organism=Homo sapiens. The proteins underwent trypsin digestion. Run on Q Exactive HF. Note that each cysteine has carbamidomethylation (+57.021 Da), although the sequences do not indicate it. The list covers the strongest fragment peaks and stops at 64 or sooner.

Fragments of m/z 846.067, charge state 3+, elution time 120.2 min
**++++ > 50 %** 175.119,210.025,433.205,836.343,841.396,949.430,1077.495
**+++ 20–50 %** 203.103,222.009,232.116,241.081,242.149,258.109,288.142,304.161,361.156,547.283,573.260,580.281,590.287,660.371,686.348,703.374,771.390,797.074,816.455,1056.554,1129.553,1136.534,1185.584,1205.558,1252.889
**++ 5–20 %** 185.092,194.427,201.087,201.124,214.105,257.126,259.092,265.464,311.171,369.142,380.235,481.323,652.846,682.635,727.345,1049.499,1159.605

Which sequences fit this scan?
YREEEELQQEEEQLLR[Deamidated]EER
Reliability: 90%
Other candidates: none found

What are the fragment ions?
175.119 y1, 304.161 y2, 433.205 y3, 590.287 y4, 703.374 y5, 816.455 y6, 836.343 b6, 949.430 b7, 1077.495 b8, 1205.558 b9, 573.260 y4-NH3, 686.348 y5-NH3, 1185.584 y9-NH3, 241.081 int(EE-H2O), 242.149 int(LQ), 257.126 int(QQ), 258.109 int(QE), 259.092 int(EE)

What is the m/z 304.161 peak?
mz=304.161; ion=y2; description=the last 2 residues (ER), charge 1+

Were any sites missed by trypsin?
The enzyme failed to cut after R2, giving a count of 1.